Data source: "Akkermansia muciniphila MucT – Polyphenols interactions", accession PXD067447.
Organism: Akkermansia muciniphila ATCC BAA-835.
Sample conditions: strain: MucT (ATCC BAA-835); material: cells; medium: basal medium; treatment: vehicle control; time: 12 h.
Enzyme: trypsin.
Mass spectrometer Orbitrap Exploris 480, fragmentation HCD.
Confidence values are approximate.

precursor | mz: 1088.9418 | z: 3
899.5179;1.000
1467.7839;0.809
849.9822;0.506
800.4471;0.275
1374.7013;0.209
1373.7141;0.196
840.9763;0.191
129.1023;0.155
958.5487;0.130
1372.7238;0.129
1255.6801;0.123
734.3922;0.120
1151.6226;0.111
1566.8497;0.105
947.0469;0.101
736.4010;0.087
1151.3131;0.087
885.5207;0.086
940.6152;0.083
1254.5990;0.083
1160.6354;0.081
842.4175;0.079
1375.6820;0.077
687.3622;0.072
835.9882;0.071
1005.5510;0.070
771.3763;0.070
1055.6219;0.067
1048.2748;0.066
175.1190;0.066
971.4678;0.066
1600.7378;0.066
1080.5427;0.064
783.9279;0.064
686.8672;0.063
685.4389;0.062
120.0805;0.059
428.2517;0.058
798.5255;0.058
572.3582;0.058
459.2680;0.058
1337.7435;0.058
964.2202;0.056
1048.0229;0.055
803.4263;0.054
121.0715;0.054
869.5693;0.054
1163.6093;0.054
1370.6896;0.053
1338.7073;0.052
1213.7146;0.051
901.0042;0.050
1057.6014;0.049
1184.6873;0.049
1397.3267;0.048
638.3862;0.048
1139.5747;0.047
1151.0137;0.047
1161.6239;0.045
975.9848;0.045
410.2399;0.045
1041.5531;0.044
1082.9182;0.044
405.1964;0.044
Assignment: LFDSKNLSRVPDVKVVPDAEDAALLLANVR (near certain)
PTMs: none; Formula: C145H242N40O45; Error: +4.8 ppm; Matched intensity: 59%; From protein: Uncharacterized protein (Amuc_0126, B2ULS6); Protein positions: 360-389; Species: Akkermansia muciniphila; Neutral mass: 3263.804 Da
Matched peaks:
899.5179;1.000 [b(16)²⁺]
1467.7839;0.809 [y(14)]
849.9822;0.506 [b(15)²⁺]
800.4471;0.275 [b(14)²⁺]
1374.7013;0.209 [none]
1373.7141;0.196 [none]
840.9763;0.191 [b(15)-H2O²⁺]
129.1023;0.155 [none]
958.5487;0.130 [none]
1372.7238;0.129 [b(12)]
1255.6801;0.123 [none]
734.3922;0.120 [y(14)²⁺]
1151.6226;0.111 [none]
1566.8497;0.105 [y(15)]
947.0469;0.101 [y(18)²⁺]
736.4010;0.087 [b(13)²⁺]
1151.3131;0.087 [none]
885.5207;0.086 [none]
940.6152;0.083 [none]
1254.5990;0.083 [none]
1160.6354;0.081 [b(10)]
842.4175;0.079 [none]
1375.6820;0.077 [none]
687.3622;0.072 [none]
835.9882;0.071 [none]
1005.5510;0.070 [b(18)²⁺]
771.3763;0.070 [none]
1055.6219;0.067 [y(10)]
1048.2748;0.066 [none]
175.1190;0.066 [y(1)]
971.4678;0.066 [none]
1600.7378;0.066 [none]
1080.5427;0.064 [none]
783.9279;0.064 [y(15)²⁺]
686.8672;0.063 [b(12)²⁺]
685.4389;0.062 [y(6)]
120.0805;0.059 [imm. F]
428.2517;0.058 [none]
798.5255;0.058 [y(7)]
572.3582;0.058 [y(5)]
459.2680;0.058 [y(4)]
1337.7435;0.058 [y(25)²⁺]
964.2202;0.056 [none]
1048.0229;0.055 [none]
803.4263;0.054 [none]
121.0715;0.054 [none]
869.5693;0.054 [y(8)]
1163.6093;0.054 [none]
1370.6896;0.053 [none]
1338.7073;0.052 [b(25)-NH3²⁺]
1213.7146;0.051 [none]
901.0042;0.050 [none]
1057.6014;0.049 [none]
1184.6873;0.049 [none]
1397.3267;0.048 [none]
638.3862;0.048 [internal PDVKVV]
1139.5747;0.047 [none]
1151.0137;0.047 [none]
1161.6239;0.045 [none]
975.9848;0.045 [none]
410.2399;0.045 [none]
1041.5531;0.044 [none]
1082.9182;0.044 [none]
405.1964;0.044 [none]